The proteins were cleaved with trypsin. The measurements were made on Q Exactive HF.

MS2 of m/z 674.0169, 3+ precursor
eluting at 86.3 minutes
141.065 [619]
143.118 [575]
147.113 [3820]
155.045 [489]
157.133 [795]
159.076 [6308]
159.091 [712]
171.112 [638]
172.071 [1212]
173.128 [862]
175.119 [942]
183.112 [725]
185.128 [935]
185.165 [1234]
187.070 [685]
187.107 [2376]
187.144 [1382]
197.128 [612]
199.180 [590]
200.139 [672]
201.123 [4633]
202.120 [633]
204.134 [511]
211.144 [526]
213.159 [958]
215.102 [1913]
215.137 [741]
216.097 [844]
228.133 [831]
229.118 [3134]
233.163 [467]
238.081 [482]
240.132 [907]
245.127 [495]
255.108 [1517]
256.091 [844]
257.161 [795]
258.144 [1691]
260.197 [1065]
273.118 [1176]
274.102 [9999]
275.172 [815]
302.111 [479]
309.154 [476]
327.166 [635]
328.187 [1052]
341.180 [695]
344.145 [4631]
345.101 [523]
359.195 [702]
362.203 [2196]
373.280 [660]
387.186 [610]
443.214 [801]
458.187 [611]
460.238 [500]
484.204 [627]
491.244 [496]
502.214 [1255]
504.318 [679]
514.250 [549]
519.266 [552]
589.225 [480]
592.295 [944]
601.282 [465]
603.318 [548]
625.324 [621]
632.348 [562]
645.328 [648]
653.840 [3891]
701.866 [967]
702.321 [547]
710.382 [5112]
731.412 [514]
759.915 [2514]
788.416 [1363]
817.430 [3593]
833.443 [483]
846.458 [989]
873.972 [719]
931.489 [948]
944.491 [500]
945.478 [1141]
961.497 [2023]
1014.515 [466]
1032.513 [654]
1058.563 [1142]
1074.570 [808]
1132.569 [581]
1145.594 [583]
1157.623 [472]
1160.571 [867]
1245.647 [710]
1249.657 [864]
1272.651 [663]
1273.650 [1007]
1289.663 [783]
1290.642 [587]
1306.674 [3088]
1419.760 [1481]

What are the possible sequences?
SADLDVLGGTFRPVTESQK - very likely

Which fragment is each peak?
141.065 b2-H2O
143.118 LG-CO internal
147.113 y1
159.076 b2
171.112 LG internal
173.128 VT-CO internal
183.112 VT-H2O internal
185.165 VL-CO internal
187.070 AD internal
187.107 DV-CO internal
197.128 PV internal
201.123 VT internal
213.159 VL internal
215.102 DV internal
216.097 SQ internal
228.133 LGG internal
229.118 DL internal
256.091 b3-H2O
257.161 y2-H2O
258.144 y2-NH3
274.102 b3
275.172 y2
328.187 LDV internal
344.145 DLD internal
359.195 a4
362.203 y3
387.186 b4
443.214 DLDV internal
484.204 b5-H2O
491.244 y4
502.214 b5
514.250 PVTES internal
592.295 y5
601.282 b6
625.324 y11++
645.328 y12-NH3++
653.840 y12++
701.866 y13-NH3++
710.382 y13++
759.915 y14++
788.416 y7
817.430 y15++
873.972 y16++
931.489 y17++
1074.570 y9-NH3
1249.657 y11
1289.663 y12-NH3
1306.674 y12
1419.760 y13

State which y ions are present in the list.
y1, y2, y3, y4, y5, y7, y11, y12, y13, y14, y15, y16 and y17.

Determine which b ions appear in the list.
b2, b3, b4, b5 and b6.

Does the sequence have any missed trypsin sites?
No.

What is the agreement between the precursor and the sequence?
The theoretical value, m/z 674.0164, yields a relative error of +0.8 ppm.